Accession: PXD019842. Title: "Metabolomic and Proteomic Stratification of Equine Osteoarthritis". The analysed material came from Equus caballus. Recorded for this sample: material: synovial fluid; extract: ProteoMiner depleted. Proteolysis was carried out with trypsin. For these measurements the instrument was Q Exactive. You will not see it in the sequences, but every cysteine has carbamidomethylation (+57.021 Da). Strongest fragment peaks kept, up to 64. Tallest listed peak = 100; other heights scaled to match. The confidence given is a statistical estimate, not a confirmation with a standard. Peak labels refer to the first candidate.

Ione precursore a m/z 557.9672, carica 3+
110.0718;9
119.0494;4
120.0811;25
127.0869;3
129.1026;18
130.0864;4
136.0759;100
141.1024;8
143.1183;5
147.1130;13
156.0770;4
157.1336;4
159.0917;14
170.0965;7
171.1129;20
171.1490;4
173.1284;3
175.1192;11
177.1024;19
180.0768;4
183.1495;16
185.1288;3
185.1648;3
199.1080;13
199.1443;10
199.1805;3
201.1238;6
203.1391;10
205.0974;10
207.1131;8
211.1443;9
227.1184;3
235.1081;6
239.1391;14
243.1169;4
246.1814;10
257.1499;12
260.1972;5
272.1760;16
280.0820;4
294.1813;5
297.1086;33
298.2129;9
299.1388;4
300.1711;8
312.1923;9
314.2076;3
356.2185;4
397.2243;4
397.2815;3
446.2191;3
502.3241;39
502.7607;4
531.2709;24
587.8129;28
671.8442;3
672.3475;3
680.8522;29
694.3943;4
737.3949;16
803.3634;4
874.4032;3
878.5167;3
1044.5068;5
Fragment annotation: y1 (175.1192), y8^2 (446.2191), y9^2 (502.7607), y10^2 (531.2709), y11^2 (587.8129), y12^2 (680.8522), y13^2 (737.3949), b2 (199.1080), b3 (312.1923), y7-17 (803.3634), y8-17 (874.4032), y10-17 (1044.5068), y12-18^2 (671.8442), b3-18 (294.1813), a2 (171.1129), int(PLW) (397.2243), imm(W) (159.0917), y12-18^2 iso1 (672.3475)
Best hit: TPLWIGLASEEGSRR
Conf.: 99%
Backbone bonds with an ion: 7 of 14 | Source protein: C-type mannose receptor 2 (MRC2, F6SEM5) | Position in protein: 1150-1164 | Taxon: Equus caballus | Order not shown by the fragments: T1-P2, A8-R14